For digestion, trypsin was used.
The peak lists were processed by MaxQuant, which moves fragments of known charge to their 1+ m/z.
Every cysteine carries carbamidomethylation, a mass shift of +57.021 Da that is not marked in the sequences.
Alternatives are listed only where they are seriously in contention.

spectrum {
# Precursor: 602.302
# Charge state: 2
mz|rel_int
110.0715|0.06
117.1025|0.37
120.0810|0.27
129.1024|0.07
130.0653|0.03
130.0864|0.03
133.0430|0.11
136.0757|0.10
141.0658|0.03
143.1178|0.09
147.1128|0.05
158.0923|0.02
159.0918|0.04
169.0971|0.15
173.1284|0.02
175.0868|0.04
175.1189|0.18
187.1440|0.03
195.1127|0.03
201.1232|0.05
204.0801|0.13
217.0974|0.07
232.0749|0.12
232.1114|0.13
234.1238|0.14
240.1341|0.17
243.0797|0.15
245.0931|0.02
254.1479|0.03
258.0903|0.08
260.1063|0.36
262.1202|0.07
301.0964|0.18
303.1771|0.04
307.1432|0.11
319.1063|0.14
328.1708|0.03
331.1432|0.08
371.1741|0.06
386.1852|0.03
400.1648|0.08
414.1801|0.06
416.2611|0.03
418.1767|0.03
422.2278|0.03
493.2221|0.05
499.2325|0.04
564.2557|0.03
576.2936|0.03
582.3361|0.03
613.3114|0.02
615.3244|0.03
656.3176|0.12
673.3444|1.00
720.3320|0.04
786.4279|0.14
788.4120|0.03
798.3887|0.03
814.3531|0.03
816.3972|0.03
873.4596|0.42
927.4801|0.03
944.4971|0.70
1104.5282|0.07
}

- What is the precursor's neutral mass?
  The expression (m/z − 1.00728) × 2 evaluates to 1202.589 Da.

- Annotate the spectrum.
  {"175.1189": "y1 +R", "303.1771": "y2 +Q", "416.2611": "y3 +L", "576.2936": "y4 +C", "673.3444": "y5 +P", "786.4279": "y6 +L", "873.4596": "y7 +S", "944.4971": "y8 +A", "1104.5282": "y9 +C", "260.1063": "b2 +VC", "331.1432": "b3 +A", "418.1767": "b4 +S", "158.0923": "y1-NH3", "656.3176": "y5-NH3", "400.1648": "b4-H2O", "232.1114": "a2", "173.1284": "int SL-CO", "201.1232": "int SL", "204.0801": "int CA-CO", "232.0749": "int CA", "258.0903": "int PC", "301.0964": "int CAS-H2O", "319.1063": "int CAS", "371.1741": "int LPC", "499.2325": "int PCLQ", "133.0430": "C(cam) immonium"}

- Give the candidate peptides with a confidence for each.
  VCASLPCLQR
Probability: 99%